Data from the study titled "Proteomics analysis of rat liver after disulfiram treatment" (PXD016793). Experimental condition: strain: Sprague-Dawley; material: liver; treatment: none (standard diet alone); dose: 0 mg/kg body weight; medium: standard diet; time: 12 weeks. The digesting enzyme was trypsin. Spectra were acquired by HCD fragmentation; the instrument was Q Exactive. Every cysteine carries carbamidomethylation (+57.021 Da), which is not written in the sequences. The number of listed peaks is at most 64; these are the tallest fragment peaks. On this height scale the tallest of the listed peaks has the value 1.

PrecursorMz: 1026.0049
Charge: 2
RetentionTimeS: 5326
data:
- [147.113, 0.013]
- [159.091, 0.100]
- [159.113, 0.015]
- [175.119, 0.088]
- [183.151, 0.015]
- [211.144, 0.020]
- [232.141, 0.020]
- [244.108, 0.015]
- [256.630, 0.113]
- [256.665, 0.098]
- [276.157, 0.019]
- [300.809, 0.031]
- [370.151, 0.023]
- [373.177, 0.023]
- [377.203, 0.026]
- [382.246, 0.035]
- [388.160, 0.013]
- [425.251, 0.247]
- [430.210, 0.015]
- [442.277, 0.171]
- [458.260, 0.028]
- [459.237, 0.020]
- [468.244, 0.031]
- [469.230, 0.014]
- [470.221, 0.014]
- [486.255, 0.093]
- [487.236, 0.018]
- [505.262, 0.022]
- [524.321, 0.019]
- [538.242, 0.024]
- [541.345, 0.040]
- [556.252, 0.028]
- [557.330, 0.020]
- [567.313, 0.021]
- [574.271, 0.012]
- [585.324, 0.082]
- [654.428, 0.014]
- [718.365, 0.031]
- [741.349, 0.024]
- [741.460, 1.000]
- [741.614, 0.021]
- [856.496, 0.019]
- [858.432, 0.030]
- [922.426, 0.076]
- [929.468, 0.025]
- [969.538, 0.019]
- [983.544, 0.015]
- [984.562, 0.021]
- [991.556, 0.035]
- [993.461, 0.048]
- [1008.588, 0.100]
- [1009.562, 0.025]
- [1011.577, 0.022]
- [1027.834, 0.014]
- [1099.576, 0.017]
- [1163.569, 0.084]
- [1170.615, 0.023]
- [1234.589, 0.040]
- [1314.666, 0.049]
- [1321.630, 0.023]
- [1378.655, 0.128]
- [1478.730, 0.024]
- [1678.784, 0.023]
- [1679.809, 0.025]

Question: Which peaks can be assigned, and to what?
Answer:
ion	m/z
y1	147.113
imm. W	159.091
a2	159.113
y2	276.157
y3	377.203
int(WGGS)	388.160
b4	430.210
a5	459.237
b5	487.236
y4	505.262
b6-H2O	556.252
b6	574.271
y7	718.365
y9-CH4SO	858.432
y9	922.426
y10-CH4SO	929.468
y10	993.461
y12-CH4SO	1099.576
y12	1163.569
y13-CH4SO	1170.615
y13	1234.589
y15-CH4SO	1314.666
y14	1321.630
y15	1378.655
y19	1678.784

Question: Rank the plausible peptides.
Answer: SVWGGSVGSAGLAGM(ox)GGVQTEK
Assignment confidence: good, 90%
Other contenders: none

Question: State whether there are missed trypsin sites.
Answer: None.

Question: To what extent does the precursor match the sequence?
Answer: Theoretical m/z = 1025.9968, thus error = +7.9 ppm.

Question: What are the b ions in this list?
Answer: b4, b5 and b6.

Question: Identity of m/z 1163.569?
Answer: The peak at m/z 1163.569 comes from y12, that is, the last 12 residues (GLAGMGGVQTEK), charge 1+.